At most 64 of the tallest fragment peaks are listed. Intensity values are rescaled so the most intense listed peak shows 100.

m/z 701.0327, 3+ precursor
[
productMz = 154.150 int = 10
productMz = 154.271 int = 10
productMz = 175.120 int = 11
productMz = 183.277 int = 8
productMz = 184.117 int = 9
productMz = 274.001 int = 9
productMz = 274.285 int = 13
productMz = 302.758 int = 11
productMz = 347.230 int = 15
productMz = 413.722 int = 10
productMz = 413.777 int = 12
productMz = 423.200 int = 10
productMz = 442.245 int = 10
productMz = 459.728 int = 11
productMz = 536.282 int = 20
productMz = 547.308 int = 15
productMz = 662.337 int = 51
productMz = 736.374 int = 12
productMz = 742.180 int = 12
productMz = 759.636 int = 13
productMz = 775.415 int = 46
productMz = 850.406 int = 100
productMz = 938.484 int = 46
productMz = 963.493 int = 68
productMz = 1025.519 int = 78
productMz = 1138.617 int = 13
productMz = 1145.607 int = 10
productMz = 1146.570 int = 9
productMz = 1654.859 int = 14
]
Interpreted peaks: 347.230: y(3)+; 547.308: y(5)+; 662.337: y(6)+; 775.415: y(7)+; 938.484: y(8)+; 1025.519: y(9)+; 1138.617: y(10)+; 423.200: b(4)+; 536.282: b(5)+; 736.374: b(7)+; 850.406: b(8)+; 963.493: b(9)+; 1145.607: b(11)-H2O+; 1146.570: b(11)-NH3+
Ranking:
* GLDHIAENILSYLDAESLK (prob. 0.99)
Elemental formula: C93H149N23O32
Calculated monoisotopic mass: 2100.0739 Da
Taxon: Drosophila melanogaster

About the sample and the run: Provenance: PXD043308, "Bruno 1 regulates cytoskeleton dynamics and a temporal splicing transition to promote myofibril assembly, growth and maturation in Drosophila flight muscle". Sample origin: Drosophila melanogaster. The study examines how the CELF family RNA-binding protein Bruno 1 (Bru1) controls myofibril assembly, growth and maturation and a developmental splicing transition in Drosophila indirect flight muscle. Whole-proteome label-free mass spectrometry compared control (w1118) and bru1 mutant (bru1M2) flight muscle at 72 h after puparium formation and in 1-day adults, with 4 biological replicates per genotype, alongside mRNA-Seq. Recorded for this sample: material: flight muscle. The digesting enzyme was trypsin. Instrument: Q Exactive HF (fragmentation by HCD).